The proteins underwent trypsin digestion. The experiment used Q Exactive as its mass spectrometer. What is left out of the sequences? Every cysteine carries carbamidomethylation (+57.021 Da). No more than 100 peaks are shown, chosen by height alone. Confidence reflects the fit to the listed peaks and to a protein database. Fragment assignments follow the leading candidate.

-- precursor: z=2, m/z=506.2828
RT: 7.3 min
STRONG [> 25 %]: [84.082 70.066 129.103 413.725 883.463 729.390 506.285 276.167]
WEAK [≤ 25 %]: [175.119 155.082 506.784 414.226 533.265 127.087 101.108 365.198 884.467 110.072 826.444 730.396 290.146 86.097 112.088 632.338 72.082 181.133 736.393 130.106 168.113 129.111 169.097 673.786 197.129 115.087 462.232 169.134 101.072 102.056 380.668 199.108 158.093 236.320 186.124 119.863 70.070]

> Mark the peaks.
175.119 is y(1) | 276.167 is y(2) | 462.232 is y(4) | 533.265 is y(5) | 632.338 is y(6) | 729.390 is y(7) | 365.198 is y(7)++ | 826.444 is y(8) | 413.725 is y(8)++ | 883.463 is y(9) | 186.124 is b(2) | 736.393 is b(8) | 158.093 is y(1)-NH3 | 168.113 is b(2)-H2O | 169.097 is b(2)-NH3 | 101.108 is a(1) | 506.285 is parent++ | 127.087 is internal GP-CO | 155.082 is internal GP | 169.134 is internal PV-CO | 197.129 is internal PV | 70.066 is immonium P | 72.082 is immonium V | 84.082 is immonium K-NH3 | 102.056 is immonium E | 112.088 is immonium R-NH3 | 414.226 is y(8)++ M+1 | 506.784 is parent++ M+1 | 730.396 is y(7) M+1 | 884.467 is y(9) M+1

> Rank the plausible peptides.
1. KGPPVAGETR [99%]